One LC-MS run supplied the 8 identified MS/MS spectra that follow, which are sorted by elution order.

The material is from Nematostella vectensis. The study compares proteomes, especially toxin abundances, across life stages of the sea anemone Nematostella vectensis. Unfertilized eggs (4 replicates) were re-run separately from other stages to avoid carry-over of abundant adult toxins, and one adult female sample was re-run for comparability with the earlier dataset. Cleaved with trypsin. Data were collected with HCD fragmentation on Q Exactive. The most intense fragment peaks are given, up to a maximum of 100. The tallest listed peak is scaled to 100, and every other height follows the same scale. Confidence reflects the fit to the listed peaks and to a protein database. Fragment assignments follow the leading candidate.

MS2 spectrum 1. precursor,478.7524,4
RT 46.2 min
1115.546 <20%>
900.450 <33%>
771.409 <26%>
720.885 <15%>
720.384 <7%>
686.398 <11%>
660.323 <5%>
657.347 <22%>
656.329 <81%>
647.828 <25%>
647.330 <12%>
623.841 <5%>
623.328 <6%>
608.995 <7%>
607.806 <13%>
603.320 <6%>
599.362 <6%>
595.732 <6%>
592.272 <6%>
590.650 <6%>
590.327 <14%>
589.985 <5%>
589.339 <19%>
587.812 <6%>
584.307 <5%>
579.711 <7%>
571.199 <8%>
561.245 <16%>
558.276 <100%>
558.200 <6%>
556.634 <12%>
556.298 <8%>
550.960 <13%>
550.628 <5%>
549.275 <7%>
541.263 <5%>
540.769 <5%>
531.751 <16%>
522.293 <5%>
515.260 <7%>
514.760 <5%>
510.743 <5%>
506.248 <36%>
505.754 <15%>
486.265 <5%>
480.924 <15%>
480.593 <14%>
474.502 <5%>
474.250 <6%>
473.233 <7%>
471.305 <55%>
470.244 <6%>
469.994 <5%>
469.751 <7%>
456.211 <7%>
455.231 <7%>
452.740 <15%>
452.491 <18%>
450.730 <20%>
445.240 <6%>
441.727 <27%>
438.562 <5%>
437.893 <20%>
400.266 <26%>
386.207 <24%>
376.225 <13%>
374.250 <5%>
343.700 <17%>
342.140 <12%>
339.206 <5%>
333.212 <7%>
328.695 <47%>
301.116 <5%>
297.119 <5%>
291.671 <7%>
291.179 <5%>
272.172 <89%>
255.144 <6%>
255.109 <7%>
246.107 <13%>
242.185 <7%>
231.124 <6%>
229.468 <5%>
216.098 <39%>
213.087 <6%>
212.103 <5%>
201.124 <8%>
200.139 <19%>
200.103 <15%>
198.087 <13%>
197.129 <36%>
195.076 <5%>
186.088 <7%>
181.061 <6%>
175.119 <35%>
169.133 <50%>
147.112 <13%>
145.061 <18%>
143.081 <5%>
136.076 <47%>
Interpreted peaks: 175.119: y1 +R, 272.172: y2 +P, 400.266: y3 +K, 471.305: y4 +A, 599.362: y5 +Q, 328.695: y6^2 +G, 771.409: y7 +D, 386.207: y7^2, 900.450: y8 +E, 450.730: y8^2, 514.760: y9^2 +Q, 1115.546: y10 +S, 558.276: y10^2, 607.806: y11^2 +V, 656.329: y12^2 +P, 437.893: y12^3, 720.384: y13^2 +K, 480.593: y13^3, 556.298: y15^3 +NL, 589.985: y16^3 +T, 608.995: y17^3 +G, 145.061: b2 +SG, 246.107: b3 +T, 473.233: b5 +NL, 255.144: y2-NH3, 291.671: y5-NH3^2, 441.727: y8-H2O^2, 505.754: y9-H2O^2, 506.248: y9-NH3^2, 549.275: y10-H2O^2, 647.330: y12-H2O^2, 647.828: y12-NH3^2, 342.140: b4-H2O, 455.231: b5-H2O, 456.211: b5-NH3, 584.307: b6-NH3, 445.240: a5, 474.250: precursor-H2O^4, 474.502: precursor-NH3^4, 169.133: internal-PV-CO, 186.088: internal-GQ, 197.129: internal-PV, 198.087: internal-TN-H2O, 200.103: internal-QA, 200.139: internal-AK, 216.098: internal-TN, 242.185: internal-LK, 301.116: internal-DGQ, 541.263: internal-PVSQE, 480.924: y13^3 13C, 556.634: y15^3 13C
Best hit: SGTNLKPVSQEDGQAKPR (firm, 99%)
Modified residues: none
Formula: C79H134N26O29
Precursor neutral mass: 1910.980 Da

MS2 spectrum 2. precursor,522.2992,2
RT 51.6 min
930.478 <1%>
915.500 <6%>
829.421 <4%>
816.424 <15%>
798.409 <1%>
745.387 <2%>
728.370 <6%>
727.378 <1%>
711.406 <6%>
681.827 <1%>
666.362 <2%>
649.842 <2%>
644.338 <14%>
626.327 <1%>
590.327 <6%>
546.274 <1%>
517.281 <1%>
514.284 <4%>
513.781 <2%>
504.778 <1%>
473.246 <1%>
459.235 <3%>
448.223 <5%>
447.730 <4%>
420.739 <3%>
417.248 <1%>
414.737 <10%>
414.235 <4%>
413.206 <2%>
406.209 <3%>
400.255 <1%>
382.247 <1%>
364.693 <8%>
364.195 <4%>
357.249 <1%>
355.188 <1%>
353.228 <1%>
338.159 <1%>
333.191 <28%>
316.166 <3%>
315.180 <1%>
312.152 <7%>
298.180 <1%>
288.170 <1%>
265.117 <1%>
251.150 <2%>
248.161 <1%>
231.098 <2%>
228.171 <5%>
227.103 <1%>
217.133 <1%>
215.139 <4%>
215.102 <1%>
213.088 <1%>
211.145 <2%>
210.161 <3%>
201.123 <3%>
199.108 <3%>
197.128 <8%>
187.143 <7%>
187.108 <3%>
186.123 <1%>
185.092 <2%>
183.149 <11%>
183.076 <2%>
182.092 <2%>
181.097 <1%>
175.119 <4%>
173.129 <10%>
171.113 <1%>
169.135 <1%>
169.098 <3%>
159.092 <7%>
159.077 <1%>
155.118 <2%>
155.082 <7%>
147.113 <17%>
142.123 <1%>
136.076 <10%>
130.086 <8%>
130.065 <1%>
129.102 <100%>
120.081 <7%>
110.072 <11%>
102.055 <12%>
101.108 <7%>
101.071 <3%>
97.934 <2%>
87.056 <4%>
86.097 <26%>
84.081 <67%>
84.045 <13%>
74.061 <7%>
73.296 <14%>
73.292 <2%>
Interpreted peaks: 147.113: y1 +K, 333.191: y2 +W, 448.223: y3 +D, 644.338: y5 +PV, 745.387: y6 +T, 816.424: y7 +A, 915.500: y8 +V, 228.171: b2 +KV, 400.255: b4 +AT, 711.406: b7 +PVD, 129.102: y1-H2O, 130.086: y1-NH3, 315.180: y2-H2O, 316.166: y2-NH3, 626.327: y5-H2O, 727.378: y6-H2O, 728.370: y6-NH3, 364.195: y6-H2O^2, 798.409: y7-H2O, 210.161: b2-H2O, 211.145: b2-NH3, 382.247: b4-H2O, 101.108: a1, 513.781: precursor-NH3^2, 413.206: internal-TPVD, 74.061: T immonium, 84.081: K-NH3 immonium, 159.092: W immonium
Best hit: KVATPVDWK (firm, 99%)
Modified residues: none
Formula: C49H78N12O13
Precursor neutral mass: 1042.584 Da

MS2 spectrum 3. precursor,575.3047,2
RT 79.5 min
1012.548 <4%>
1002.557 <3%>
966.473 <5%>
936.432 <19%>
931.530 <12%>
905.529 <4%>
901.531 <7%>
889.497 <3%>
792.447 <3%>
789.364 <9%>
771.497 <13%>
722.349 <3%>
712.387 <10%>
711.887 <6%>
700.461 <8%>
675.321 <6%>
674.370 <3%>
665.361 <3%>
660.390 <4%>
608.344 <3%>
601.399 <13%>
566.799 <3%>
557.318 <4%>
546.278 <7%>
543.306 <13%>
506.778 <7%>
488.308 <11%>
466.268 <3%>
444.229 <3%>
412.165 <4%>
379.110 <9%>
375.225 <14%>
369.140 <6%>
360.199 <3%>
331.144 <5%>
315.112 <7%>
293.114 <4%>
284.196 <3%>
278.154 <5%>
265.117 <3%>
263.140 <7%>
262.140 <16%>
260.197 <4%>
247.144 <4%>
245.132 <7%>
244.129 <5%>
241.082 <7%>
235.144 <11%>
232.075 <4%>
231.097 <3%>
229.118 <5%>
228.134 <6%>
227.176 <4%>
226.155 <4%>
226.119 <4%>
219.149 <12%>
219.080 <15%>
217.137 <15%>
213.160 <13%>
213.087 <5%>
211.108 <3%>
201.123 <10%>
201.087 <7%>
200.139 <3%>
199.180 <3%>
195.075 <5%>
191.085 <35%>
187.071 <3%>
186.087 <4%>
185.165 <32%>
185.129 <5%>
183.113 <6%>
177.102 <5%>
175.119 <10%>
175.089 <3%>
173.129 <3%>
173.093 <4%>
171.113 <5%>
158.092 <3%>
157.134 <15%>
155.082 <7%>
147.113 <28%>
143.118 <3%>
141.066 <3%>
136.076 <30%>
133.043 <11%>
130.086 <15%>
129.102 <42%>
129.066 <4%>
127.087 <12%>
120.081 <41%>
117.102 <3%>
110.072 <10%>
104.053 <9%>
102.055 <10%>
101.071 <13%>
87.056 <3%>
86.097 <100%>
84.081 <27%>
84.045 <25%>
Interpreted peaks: 147.113: y1 +K, 262.140: y2 +D, 375.225: y3 +L, 488.308: y4 +L, 700.461: y6 +VL, 771.497: y7 +A, 931.530: y8 +C(cam), 466.268: y8^2, 1002.557: y9 +A, 219.080: b2 +M(ox)A, 379.110: b3 +C(cam), 129.102: y1-H2O, 130.086: y1-NH3, 244.129: y2-H2O, 155.082: b2-CH4SO, 315.112: b3-CH4SO, 191.085: a2, 543.306: precursor-CH4SO^2, 284.196: internal-AVL, 331.144: internal-C(cam)AV, 444.229: internal-C(cam)AVL, 84.081: K-NH3 immonium, 86.097: L/I immonium, 104.053: M immonium, 133.043: C(cam) immonium
Best hit: M(ox)AC(cam)AVLLLDK (firm, 99%)
Modified residues: oxidation on M1 and carbamidomethylation on C3
Formula: C49H88N12O15S2
Precursor neutral mass: 1148.595 Da

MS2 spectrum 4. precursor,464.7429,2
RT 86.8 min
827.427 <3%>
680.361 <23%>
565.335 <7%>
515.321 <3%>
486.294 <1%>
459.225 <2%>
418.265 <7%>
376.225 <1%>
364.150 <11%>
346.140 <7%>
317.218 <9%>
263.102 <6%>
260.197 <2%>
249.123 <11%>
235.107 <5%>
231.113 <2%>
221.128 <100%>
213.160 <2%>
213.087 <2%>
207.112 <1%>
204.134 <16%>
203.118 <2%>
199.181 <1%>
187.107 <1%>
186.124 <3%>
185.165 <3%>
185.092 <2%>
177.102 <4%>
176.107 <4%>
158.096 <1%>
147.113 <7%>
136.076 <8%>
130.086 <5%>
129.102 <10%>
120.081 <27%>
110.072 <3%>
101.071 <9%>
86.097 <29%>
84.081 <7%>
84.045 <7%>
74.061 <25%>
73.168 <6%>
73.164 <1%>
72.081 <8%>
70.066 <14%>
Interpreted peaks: 147.113: y1 +K, 204.134: y2 +G, 317.218: y3 +L, 418.265: y4 +T, 565.335: y5 +F, 680.361: y6 +D, 827.427: y7 +F, 249.123: b2 +TF, 364.150: b3 +D, 129.102: y1-H2O, 130.086: y1-NH3, 186.124: y2-H2O, 187.107: y2-NH3, 231.113: b2-H2O, 346.140: b3-H2O, 74.061: a1, 221.128: a2, 235.107: internal-FD-CO, 263.102: internal-FD, 84.081: K-NH3 immonium, 86.097: L/I immonium, 120.081: F immonium
Best hit: TFDFTLGK (firm, 99%)
Modified residues: none
Formula: C44H65N9O13
Precursor neutral mass: 927.471 Da

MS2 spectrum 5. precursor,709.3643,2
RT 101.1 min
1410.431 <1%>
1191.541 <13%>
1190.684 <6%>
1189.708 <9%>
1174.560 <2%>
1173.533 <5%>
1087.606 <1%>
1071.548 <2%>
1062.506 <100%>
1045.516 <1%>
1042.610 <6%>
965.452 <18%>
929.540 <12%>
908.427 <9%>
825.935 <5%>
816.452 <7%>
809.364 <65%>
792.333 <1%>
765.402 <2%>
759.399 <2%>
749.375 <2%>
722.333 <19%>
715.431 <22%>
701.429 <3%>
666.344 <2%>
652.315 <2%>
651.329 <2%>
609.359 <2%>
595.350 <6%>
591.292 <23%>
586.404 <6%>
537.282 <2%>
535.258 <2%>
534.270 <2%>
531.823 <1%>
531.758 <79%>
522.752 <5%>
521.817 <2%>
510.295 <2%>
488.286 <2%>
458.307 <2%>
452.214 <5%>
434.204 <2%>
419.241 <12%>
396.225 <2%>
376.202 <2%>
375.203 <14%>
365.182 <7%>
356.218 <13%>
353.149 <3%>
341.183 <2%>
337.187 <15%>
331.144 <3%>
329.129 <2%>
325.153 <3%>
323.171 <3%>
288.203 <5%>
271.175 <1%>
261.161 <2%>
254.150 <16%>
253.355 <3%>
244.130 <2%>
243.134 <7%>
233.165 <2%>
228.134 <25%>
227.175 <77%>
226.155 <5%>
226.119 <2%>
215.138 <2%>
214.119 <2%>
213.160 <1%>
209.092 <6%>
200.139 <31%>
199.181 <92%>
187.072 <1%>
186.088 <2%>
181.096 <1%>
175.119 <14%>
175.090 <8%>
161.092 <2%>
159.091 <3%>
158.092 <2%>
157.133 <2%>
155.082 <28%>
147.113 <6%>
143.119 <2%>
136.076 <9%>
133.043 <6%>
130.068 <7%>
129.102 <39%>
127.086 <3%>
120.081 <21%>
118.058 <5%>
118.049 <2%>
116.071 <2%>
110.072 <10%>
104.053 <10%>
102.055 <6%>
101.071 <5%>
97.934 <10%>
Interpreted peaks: 175.119: y1 +R, 288.203: y2 +L, 419.241: y3 +M, 534.270: y4 +D, 591.292: y5 +G, 722.333: y6 +M, 809.364: y7 +S, 908.427: y8 +V, 965.452: y9 +G, 1062.506: y10 +P, 531.758: y10^2, 1191.541: y11 +E, 227.175: b2 +LL, 356.218: b3 +E, 510.295: b5 +PG, 609.359: b6 +V, 158.092: y1-NH3, 271.175: y2-NH3, 792.333: y7-NH3, 522.752: y10-H2O^2, 1173.533: y11-H2O, 199.181: a2, 127.086: internal-PG-CO, 155.082: internal-PG, 215.138: internal-LE-CO, 226.119: internal-GVS-H2O, 243.134: internal-LE, 244.130: internal-GVS, 254.150: internal-PGV, 341.183: internal-PGVS, 102.055: E immonium, 104.053: M immonium
Best hit: LLEPGVSMGDMLR (firm, 99%)
Modified residues: none
Formula: C60H104N16O19S2
Precursor neutral mass: 1416.714 Da

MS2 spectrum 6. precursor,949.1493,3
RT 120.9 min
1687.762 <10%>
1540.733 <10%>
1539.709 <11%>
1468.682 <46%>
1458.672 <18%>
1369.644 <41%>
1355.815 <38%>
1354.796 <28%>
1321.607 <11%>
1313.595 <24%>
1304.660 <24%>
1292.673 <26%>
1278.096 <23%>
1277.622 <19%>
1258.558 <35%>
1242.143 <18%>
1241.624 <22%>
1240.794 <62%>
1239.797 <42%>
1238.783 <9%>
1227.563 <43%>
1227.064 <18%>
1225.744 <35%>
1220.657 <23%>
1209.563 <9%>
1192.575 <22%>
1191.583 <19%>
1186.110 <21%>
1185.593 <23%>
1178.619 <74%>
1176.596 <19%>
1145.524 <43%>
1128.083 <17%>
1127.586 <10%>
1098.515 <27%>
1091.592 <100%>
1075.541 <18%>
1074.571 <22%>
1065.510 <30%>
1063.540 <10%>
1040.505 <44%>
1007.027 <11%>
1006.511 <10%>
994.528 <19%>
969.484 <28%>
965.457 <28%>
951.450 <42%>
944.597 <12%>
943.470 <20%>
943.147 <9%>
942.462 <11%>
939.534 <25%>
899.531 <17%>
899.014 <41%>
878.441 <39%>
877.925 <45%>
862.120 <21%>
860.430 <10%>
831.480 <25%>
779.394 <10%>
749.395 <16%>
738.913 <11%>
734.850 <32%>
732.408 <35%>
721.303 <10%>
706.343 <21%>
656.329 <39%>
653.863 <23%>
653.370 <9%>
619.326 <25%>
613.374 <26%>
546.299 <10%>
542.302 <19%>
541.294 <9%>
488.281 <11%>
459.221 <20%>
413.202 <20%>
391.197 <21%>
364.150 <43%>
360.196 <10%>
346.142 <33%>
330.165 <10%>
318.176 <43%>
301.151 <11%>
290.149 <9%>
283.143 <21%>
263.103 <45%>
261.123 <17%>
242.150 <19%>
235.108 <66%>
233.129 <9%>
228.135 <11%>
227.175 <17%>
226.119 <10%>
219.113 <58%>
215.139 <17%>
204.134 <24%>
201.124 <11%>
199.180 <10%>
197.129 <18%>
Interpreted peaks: 204.134: y2 +GK, 318.176: y3 +N, 488.281: y5 +AV, 619.326: y6 +M, 732.408: y7 +L, 831.480: y8 +V, 994.528: y9 +Y, 1091.592: y10 +P, 546.299: y10^2, 1178.619: y11 +S, 653.863: y12^2 +K, 738.913: y14^2 +GL, 1127.586: y20^2, 263.103: b2 +DF, 364.150: b3 +T, 721.303: b6 +LDE, 1539.709: b13, 877.925: b15^2 +KS, 301.151: y3-NH3, 1074.571: y10-NH3, 1176.596: y21-NH3^2, 346.142: b3-H2O, 459.221: b4-H2O, 235.108: a2, 943.147: precursor-H2O^3, 943.470: precursor-NH3^3, 330.165: internal-TLD, 1128.083: y20^2 13C
Best hit: DFTLDELKEYDGLKSPYVLMAVNGK (firm, 99%)
Modified residues: none
Formula: C129H201N29O41S
Precursor neutral mass: 2844.426 Da

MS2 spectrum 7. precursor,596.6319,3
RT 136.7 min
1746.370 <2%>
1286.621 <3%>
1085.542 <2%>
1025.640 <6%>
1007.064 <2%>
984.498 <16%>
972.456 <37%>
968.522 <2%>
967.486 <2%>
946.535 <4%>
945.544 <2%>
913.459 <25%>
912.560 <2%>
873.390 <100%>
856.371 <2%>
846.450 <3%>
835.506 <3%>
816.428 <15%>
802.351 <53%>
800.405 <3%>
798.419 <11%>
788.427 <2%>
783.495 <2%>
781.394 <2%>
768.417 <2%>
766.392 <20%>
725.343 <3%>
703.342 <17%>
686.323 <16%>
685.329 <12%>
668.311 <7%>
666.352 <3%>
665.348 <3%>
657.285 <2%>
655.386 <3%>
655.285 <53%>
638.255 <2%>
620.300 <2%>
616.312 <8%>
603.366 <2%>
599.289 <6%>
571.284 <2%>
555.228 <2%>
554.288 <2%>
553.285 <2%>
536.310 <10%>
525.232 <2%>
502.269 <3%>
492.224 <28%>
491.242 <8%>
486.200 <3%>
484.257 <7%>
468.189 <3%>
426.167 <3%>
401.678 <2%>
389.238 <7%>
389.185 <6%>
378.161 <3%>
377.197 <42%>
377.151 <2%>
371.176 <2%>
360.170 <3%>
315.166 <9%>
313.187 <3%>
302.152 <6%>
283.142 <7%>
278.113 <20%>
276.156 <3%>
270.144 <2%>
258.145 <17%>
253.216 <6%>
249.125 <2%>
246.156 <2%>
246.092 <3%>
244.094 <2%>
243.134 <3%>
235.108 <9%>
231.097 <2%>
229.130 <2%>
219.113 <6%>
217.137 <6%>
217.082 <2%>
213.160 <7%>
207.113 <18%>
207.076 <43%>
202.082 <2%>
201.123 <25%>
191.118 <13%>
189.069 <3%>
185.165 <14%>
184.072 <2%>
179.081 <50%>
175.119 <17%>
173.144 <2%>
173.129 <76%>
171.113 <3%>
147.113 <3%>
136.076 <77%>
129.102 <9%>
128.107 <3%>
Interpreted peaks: 175.119: y1 +R, 246.156: y2 +A, 377.197: y3 +M, 492.224: y4 +D, 655.285: y5 +Y, 802.351: y6 +F, 401.678: y6^2, 873.390: y7 +A, 972.456: y8 +V, 1085.542: y9 +I, 1286.621: y11 +SN, 201.123: b2 +TV, 258.145: b3 +G, 389.185: b4 +M, 502.269: b5 +L, 703.342: b7 +SN, 816.428: b8 +I, 229.130: y2-NH3, 360.170: y3-NH3, 638.255: y5-NH3, 856.371: y7-NH3, 371.176: b4-H2O, 484.257: b5-H2O, 571.284: b6-H2O, 685.329: b7-H2O, 686.323: b7-NH3, 798.419: b8-H2O, 968.522: b10-H2O, 173.129: a2, 788.427: a8, 171.113: internal-VA, 184.072: internal-SN-H2O, 185.165: internal-IV-CO, 189.069: internal-GM, 191.118: internal-AF-CO, 202.082: internal-SN, 213.160: internal-IV, 219.113: internal-AF, 302.152: internal-GML, 315.166: internal-LSN, 426.167: internal-FYD, 136.076: Y immonium
Best hit: TVGMLSNIVAFYDMAR (firm, 98%)
Modified residues: none
Formula: C79H126N20O23S2
Precursor neutral mass: 1786.874 Da

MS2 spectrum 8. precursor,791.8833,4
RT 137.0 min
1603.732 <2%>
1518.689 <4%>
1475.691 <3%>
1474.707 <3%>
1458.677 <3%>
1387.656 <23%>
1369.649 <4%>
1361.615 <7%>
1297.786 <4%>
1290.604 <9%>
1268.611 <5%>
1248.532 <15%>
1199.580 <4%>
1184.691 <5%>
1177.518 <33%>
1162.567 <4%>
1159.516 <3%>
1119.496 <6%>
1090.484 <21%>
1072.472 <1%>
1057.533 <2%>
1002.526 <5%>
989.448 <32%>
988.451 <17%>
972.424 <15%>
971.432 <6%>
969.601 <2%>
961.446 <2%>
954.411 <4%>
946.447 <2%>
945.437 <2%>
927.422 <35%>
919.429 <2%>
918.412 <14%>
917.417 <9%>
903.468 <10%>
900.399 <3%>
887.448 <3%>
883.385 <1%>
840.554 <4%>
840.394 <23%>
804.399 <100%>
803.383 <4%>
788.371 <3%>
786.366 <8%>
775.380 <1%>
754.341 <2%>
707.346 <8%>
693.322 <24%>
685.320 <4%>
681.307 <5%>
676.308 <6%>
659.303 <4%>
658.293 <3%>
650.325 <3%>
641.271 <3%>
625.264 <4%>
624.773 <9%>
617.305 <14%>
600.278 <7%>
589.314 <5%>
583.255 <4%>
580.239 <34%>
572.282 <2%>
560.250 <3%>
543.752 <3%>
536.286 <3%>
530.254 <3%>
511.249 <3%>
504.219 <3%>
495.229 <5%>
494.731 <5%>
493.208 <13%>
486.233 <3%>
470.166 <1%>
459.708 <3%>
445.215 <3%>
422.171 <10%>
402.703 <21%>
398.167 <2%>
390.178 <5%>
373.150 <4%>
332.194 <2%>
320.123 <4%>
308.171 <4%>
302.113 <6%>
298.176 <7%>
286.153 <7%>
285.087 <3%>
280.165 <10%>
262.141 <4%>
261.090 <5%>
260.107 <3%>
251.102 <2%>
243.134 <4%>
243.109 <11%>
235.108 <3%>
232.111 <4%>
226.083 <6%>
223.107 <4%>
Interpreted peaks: 332.194: y3 +GQK, 536.286: y5 +GF, 650.325: y6 +N, 707.346: y7 +G, 804.399: y8 +P, 402.703: y8^2, 903.468: y9 +V, 1002.526: y10 +V, 1162.567: y11 +C(cam), 308.171: b3 +GLH, 754.341: b7, 917.417: b8 +Y, 988.451: b9 +A, 494.731: b9^2, 1119.496: b10 +M, 560.250: b10^2, 1248.532: b11 +E, 624.773: b11^2, 1361.615: b12 +L, 681.307: b12^2, 1474.707: b13 +L, 1603.732: b14 +E, 945.437: b17^2 +QTG, 390.178: internal-GFGQ, 495.229: b9^2 13C
Best hit: GLHPDSFYAMELLEQTGLC(cam)VVPGNGFGQK (firm, 99%)
Modified residues: carbamidomethylation on C19
Formula: C141H214N36O43S2
Precursor neutral mass: 3163.504 Da